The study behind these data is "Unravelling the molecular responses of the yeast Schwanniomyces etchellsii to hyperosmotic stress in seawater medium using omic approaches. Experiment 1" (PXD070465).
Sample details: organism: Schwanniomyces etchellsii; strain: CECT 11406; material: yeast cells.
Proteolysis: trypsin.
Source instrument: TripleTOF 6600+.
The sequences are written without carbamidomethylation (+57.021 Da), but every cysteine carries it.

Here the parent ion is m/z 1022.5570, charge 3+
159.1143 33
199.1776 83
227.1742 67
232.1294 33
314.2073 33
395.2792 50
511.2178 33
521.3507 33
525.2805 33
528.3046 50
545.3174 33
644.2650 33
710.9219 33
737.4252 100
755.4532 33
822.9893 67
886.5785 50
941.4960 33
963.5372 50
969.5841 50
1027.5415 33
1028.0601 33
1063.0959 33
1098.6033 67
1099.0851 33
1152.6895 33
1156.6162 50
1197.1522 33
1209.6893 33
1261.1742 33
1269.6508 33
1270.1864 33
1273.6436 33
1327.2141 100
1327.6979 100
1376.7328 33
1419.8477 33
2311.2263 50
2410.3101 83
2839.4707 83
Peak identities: 521.3507 -> y4; 1152.6895 -> y11; 1209.6893 -> y12 +G; 1419.8477 -> y14 +PL; 822.9893 -> y17++ +PGA; 963.5372 -> y20++ +SGH; 1063.0959 -> y22++ +AQ; 1098.6033 -> y23++ +A; 2311.2263 -> y24 +D; 2410.3101 -> y25 +V; 1327.2141 -> y27++ +DQ; 1376.7328 -> y28++ +V; 2839.4707 -> y29 +S; 227.1742 -> b2 +LL; 314.2073 -> b3 +S; 528.3046 -> b5 +VD; 941.4960 -> b9; 1197.1522 -> y25-NH3++; 1261.1742 -> y26-NH3++; 737.4252 -> b7-H2O; 199.1776 -> a2
Call: LLSVDQVDAAQSGHPGAPLGLAPAAHAVFKK [fairly confident]
Observed mass: 3064.649 Da; Stretches of unproven order: A10-Q11, S12-H14, P15-A17, P18-L19, L21-A27, V28-K31